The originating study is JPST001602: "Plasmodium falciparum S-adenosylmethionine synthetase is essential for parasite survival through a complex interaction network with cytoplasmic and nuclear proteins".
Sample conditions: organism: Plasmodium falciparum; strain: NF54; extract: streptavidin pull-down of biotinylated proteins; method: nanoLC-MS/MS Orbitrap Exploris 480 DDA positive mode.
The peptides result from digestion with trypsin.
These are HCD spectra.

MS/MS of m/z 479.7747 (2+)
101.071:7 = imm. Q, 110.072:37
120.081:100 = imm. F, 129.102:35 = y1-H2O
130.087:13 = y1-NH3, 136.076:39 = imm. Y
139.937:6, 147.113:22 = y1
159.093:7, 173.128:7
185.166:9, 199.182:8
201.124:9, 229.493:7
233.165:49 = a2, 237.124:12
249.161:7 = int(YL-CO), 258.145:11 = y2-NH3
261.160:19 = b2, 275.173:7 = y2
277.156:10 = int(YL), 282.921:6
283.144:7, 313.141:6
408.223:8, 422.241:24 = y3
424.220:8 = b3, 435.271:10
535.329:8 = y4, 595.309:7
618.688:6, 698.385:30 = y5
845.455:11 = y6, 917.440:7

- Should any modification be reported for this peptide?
  No, there is none to report.

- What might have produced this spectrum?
  LFYLFQK (high)

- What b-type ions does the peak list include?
  b2 and b3.

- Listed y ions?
  y1, y2, y3, y4, y5 and y6.

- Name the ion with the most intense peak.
  The signal at m/z 120.081 corresponds to imm. F, namely the immonium ion of phenylalanine.